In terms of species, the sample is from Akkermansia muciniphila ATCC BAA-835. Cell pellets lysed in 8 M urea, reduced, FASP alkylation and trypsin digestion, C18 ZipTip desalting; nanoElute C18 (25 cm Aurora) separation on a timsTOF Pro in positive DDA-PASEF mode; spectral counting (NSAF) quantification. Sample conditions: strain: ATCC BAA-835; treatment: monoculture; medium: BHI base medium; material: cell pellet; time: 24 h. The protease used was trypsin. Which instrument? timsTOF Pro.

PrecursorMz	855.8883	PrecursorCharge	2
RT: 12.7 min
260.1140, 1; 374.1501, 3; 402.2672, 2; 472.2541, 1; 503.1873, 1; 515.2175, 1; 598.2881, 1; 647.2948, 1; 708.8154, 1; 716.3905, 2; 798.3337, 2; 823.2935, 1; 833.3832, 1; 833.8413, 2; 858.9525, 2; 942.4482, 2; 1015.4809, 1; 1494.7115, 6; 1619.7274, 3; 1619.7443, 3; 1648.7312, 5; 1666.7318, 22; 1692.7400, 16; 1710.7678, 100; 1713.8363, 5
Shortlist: none found